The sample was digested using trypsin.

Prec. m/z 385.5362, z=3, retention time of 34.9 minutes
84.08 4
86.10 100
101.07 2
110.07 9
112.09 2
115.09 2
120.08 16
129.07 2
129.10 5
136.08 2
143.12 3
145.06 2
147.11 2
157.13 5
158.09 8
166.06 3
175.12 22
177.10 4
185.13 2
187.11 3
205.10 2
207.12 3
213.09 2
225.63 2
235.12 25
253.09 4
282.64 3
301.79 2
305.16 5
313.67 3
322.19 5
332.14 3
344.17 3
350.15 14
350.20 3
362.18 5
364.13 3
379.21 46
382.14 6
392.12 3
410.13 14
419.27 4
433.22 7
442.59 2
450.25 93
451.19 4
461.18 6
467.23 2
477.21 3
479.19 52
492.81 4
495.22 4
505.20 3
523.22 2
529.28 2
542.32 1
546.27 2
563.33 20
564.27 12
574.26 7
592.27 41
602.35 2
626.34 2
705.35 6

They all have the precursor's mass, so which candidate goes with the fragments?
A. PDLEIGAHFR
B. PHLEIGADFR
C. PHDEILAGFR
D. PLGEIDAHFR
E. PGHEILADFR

(C)
Matched b and y ions: 4 for A, 4 for B, 11 for C, 3 for D and 3 for E.

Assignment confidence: confident, 99%
What each peak is: 86.10 (imm. L/I); 101.07 (internal-AG-CO); 110.07 (imm. H); 112.09 (imm. R-NH3); 120.08 (imm. F); 129.07 (internal-AG); 157.13 (internal-LA-CO); 158.09 (y1-NH3); 175.12 (y1); 177.10 (internal-GF-CO); 185.13 (internal-LA); 205.10 (internal-GF); 207.12 (a2); 225.63 (y4^2); 235.12 (b2); 253.09 (internal-HD); 305.16 (y2-NH3); 322.19 (y2); 332.14 (b3-H2O); 350.15 (b3); 362.18 (y3-NH3); 364.13 (internal-HDE-H2O); 379.21 (y3); 382.14 (internal-HDE); 433.22 (y4-NH3); 450.25 (y4); 451.19 (a4); 461.18 (b4-H2O); 479.19 (b4); 495.22 (internal-HDEI); 563.33 (y5); 574.26 (b5-H2O); 592.27 (b5); 705.35 (b6)